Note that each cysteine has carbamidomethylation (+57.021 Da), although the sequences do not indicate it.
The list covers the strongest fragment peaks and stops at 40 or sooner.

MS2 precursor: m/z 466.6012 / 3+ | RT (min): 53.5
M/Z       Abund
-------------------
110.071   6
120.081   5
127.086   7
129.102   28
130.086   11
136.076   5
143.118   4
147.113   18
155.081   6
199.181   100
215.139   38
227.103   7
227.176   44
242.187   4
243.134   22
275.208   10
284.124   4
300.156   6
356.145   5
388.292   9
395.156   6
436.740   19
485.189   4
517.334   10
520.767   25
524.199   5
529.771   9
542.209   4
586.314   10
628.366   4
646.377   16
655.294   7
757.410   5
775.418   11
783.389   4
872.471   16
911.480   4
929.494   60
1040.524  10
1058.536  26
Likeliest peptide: ILLEGPEEELKK
How sure: secure, 99%
Elemental formula: C63H108N14O21; Matched intensity: 92%; Bonds covered: 10 of 11
What each peak is: int GP-28 at 127.09; y1-18 at 129.10; y1-17 at 130.09; y1 at 147.11; int GP at 155.08; a2 at 199.18; int LE-28 at 215.14; int PE at 227.10; b2 at 227.18; int LK at 242.19; int LE at 243.13; y2 at 275.21; int EGP at 284.12; int LEG at 300.16; int PEE at 356.15; y3 at 388.29; y7(2+) at 436.74; int PEEE at 485.19; y4 at 517.33; y9-18(2+) at 520.77; y9(2+) at 529.77; y10(2+) at 586.31; y5-18 at 628.37; y5 at 646.38; y6-18 at 757.41; y6 at 775.42; y7 at 872.47; y8-18 at 911.48; y8 at 929.49; y9-18 at 1040.52; y9 at 1058.54

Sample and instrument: Protease used: trypsin. Precursors were fragmented using HCD; instrument: Orbitrap Exploris 480.